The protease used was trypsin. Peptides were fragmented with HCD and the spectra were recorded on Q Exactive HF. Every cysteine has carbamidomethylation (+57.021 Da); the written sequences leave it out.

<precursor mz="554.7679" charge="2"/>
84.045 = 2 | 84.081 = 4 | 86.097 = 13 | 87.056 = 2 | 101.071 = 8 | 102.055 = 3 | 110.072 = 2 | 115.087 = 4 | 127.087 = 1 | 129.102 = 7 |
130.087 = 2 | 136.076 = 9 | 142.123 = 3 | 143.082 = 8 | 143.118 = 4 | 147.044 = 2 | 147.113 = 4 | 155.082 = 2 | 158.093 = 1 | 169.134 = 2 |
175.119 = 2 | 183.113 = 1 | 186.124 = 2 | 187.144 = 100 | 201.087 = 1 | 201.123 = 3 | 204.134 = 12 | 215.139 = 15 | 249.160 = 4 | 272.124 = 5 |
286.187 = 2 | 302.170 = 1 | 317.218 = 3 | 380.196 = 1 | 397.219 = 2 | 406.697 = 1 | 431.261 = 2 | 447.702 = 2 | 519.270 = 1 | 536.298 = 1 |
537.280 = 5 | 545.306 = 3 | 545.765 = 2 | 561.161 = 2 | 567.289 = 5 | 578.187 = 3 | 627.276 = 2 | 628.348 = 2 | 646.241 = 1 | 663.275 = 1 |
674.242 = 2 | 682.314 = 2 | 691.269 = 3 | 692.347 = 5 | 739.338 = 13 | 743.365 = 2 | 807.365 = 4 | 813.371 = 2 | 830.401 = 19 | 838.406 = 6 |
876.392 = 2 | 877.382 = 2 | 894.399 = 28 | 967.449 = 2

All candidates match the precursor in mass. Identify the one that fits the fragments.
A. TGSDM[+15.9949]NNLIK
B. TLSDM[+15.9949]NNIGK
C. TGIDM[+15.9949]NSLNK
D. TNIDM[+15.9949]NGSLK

TLSDM[+15.9949]NNIGK, listed as B. Matches among the b and y ions: 1 for A, 11 for B, 1 for C and 1 for D.

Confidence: 99%
Peak assignments: a2 187.144 | y8 894.399 | y8-CH4SO 830.401 | b2 215.139 | imm L/I 86.097 | y2 204.134 | y1-H2O 129.102 | y6 692.347 | y7 807.365 | imm K-NH3 84.081 | y1 147.113 | y3 317.218 | y5 545.306 | internal LS 201.123 | y4 431.261 | y1-NH3 130.087 | y7-CH4SO 743.365 | y2-H2O 186.124 | imm N 87.056 | prec-H2O 2+ 545.765 | y8-NH3 877.382 | y8 2+ 447.702 | y8-H2O 876.392 | internal LS-H2O 183.113 | b3 302.170
Further peaks fit a co-eluting peptide: AAEVGDTQYR (2+), giving b2 143.082 | y1 175.119 | b3 272.124 | y4 567.289 | y5 682.314 | y6 739.338 | y7 838.406 | y8 967.449